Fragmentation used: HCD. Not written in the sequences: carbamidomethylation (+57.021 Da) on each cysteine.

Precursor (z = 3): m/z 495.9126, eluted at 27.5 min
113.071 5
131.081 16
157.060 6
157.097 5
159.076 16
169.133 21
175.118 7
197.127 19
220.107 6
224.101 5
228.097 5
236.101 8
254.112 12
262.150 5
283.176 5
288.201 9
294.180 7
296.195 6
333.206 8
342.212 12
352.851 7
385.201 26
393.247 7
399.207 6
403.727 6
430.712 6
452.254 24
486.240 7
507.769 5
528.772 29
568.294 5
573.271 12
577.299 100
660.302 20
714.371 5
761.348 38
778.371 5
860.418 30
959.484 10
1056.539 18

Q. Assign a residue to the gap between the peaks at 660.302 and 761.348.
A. It works out to 101.046, which fits threonine (T) (residue mass 101.048).

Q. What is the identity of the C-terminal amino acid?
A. Arginine (R)

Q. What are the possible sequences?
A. ASSSPPVVTSSSHSR (high)

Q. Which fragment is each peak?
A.
mz,ion
577.299,y11^2
761.348,y7
860.418,y8
528.772,y10^2
169.133,internal PV-CO
660.302,y6
197.127,internal PV
1056.539,y10
131.081,a2
159.076,b2
573.271,y5
959.484,y9
294.180,internal PPV
175.118,y1
486.240,y4
393.247,internal PPVV
399.207,y3
296.195,internal PVV
430.712,y8^2
262.150,y2
228.097,b3-H2O
568.294,y11-H2O^2

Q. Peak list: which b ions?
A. b2.

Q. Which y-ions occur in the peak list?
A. y1, y2, y3, y4, y5, y6, y7, y8, y9, y10 and y11.

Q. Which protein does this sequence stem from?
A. Transcription factor SOX-2 (SOX2, P48431), residues 248 to 262.

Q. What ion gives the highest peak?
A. m/z 577.299, ion y11^2, the last 11 residues (PPVVTSSSHSR), charge 2+.